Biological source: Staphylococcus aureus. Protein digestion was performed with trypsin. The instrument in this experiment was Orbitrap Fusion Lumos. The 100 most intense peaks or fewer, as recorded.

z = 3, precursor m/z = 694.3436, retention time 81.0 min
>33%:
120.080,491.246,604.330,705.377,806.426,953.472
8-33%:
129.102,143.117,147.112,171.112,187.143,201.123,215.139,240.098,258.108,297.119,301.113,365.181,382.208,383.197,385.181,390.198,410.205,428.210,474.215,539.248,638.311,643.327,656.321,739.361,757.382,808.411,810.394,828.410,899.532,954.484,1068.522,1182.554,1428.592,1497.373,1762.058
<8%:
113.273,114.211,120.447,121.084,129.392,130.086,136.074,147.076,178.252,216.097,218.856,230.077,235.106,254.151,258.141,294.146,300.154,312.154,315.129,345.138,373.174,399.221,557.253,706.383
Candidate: EQGIEVTAANDFTTITNEK [good, 85%]
PTMs: none
Formula: C88H141N23O35
Theoretical neutral mass: 2079.9960 Da
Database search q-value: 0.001
Protein: Arginine--tRNA ligase (argS, Q932F6)
Precursor neutral mass: 2080.009 Da
Residues the ladder does not order: E1-Q2, T7-A8, D11-F12, N17-E18
Fragment annotation:
ion	m/z
y1	147.112
y3	390.198
y4	491.246
y5	604.330
y6	705.377
y7	806.426
y9	1068.522
y10	1182.554
b2	258.108
b3	315.129
b4	428.210
b5	557.253
b6	656.321
b8	828.410
y1-18	129.102
y1-17	130.086
y2-18	258.141
y3-17	373.174
y4-17	474.215
b2-18	240.098
b3-18	297.119
b4-18	410.205
b5-18	539.248
b6-18	638.311
b7-18	739.361
b8-18	810.394
int. GI-28	143.117
int. GI	171.112
int. TI-28	187.143
int. VT	201.123
int. TI	215.139
int. TN	216.097
int. ND	230.077
int. GIE	300.154
int. AND	301.113
int. TNE	345.138
int. GIEV	399.221
imm(F)	120.080
imm(F) iso1	121.084
y6 iso1	706.383